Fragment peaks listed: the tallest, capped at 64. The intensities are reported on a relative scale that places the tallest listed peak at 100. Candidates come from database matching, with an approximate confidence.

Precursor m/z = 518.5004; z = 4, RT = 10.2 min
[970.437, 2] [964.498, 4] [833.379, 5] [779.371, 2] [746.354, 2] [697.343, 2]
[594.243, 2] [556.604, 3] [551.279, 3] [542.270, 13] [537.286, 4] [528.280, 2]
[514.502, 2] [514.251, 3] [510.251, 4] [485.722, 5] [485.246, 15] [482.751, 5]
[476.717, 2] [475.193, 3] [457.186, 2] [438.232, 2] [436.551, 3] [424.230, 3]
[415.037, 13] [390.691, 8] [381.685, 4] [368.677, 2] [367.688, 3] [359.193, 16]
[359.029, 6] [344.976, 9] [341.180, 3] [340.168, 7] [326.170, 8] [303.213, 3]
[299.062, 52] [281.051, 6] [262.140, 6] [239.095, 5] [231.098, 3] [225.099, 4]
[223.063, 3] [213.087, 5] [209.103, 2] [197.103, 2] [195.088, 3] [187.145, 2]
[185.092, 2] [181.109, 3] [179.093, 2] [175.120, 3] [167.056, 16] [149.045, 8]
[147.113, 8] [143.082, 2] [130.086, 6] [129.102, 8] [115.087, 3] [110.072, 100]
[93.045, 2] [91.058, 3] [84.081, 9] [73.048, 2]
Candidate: RAAADGHTIAHHSYSHPDK
Estimated confidence: 0.99
Other possibilities: n/a
PTMs: none
Monoisotopic mass: 2069.9780 Da
Error: -2.6 ppm
Bonds covered: 11 of 18
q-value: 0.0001
Stretches of unproven order: R1-D5, I9-A10, Y14-H16
Fragment matches:
mz,ion
147.113,y1
262.140,y2
359.193,y3
746.354,y6
833.379,y7
970.437,y8
485.722,y8^2
485.246,b5
542.270,b6
340.168,b7^2
390.691,b8^2
964.498,b10
482.751,b10^2
551.279,b11^2
129.102,y1-H2O
130.086,y1-NH3
341.180,y3-H2O
476.717,y8-H2O^2
381.685,b8-H2O^2
438.232,b9-H2O^2
779.371,b15-H2O^2
115.087,AA-CO internal
143.082,AA internal
181.109,AH-CO internal
185.092,PD-CO internal
195.088,GH internal
197.103,HS-CO internal
209.103,AH internal
213.087,PD internal
225.099,HS internal
475.193,HSYS internal
84.081,imm. K-NH3
110.072,imm. H

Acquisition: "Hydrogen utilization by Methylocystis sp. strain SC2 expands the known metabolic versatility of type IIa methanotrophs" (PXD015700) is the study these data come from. Origin (species): Methylocystis hydrogenophila. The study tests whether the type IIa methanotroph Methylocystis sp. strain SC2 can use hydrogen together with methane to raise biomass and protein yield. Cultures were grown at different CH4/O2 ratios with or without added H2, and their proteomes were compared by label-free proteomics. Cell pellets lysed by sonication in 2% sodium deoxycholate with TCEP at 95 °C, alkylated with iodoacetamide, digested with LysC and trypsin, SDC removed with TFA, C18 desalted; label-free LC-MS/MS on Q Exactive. Experimental condition: strain: SC2; material: cells. enzyme=trypsin. MS used: Q Exactive.